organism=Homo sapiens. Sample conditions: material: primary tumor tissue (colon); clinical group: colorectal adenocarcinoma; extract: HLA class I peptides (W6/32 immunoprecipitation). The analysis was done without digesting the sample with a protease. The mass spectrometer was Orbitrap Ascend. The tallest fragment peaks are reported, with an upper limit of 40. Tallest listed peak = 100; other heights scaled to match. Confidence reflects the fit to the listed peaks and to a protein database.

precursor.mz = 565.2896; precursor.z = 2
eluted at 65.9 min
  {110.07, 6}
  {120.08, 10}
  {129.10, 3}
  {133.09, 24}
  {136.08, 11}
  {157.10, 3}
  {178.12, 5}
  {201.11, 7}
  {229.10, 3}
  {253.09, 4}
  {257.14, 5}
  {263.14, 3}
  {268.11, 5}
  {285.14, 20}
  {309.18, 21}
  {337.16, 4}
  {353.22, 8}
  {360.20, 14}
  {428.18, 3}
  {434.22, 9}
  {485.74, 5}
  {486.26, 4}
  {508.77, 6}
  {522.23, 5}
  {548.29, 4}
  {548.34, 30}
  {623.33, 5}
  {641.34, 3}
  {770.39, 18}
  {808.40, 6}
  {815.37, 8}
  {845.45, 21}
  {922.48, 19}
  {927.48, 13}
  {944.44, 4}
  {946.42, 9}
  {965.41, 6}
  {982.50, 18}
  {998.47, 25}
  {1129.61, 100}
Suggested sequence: FHDKIEPML, probability 99%
Modified residues: none; Formula: C52H80N12O14S; Precursor error: +0.8 ppm; Protein match: Microtubule-actin cross-linking factor 1, isoforms 6/7 (MACF1, O94854); Species: Homo sapiens; Precursor neutral mass: 1128.565 Da
Fragment assignments: immonium H at 110.07, immonium F at 120.08, a2 at 257.14, y2 at 263.14, b2 at 285.14, y3 at 360.20, b7++ at 434.22, int DKIE at 486.26, b5-H2O at 623.33, b5 at 641.34, b6 at 770.39, y7 at 845.45, y8 at 982.50, b8 at 998.47